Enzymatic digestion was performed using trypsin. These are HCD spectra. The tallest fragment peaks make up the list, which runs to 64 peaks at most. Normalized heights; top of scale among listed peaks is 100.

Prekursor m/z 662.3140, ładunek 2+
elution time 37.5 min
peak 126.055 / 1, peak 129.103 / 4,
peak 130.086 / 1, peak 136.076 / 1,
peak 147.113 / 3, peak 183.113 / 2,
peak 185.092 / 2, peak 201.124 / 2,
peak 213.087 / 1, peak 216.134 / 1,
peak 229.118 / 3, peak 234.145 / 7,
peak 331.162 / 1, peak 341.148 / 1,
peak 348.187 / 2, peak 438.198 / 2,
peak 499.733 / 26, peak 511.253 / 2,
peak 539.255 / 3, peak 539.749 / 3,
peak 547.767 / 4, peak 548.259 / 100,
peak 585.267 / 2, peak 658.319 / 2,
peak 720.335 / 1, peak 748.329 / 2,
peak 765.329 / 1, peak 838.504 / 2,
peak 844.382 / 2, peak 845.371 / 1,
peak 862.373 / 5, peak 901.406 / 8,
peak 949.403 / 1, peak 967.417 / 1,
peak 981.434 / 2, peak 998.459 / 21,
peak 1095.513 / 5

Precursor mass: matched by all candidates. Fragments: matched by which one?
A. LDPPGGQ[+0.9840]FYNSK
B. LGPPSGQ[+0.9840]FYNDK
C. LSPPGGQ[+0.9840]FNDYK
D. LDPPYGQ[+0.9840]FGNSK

Pick A, LDPPGGQ[+0.9840]FYNSK. Ion types: b and y; matched: 12 for A, 2 for B, 3 for C and 9 for D.

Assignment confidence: firm
Peaks accounted for: y1-18 = 129.103, y1-17 = 130.086, immonium Y = 136.076, y1 = 147.113, int DP-28 = 185.092, a2 = 201.124, int DP = 213.087, y2-18 = 216.134, b2 = 229.118, y2 = 234.145, y3-17 = 331.162, int PGGQ[+0.9840] = 341.148, y3 = 348.187, int PPGGQ[+0.9840] = 438.198, y9^2+ = 499.733, y4 = 511.253, y10-18^2+ = 539.255, y10-17^2+ = 539.749, y10^2+ = 548.259, int PPGGQ[+0.9840]F = 585.267, y5 = 658.319, y7 = 844.382, y8 = 901.406, y9-17 = 981.434, y9 = 998.459, y10 = 1095.513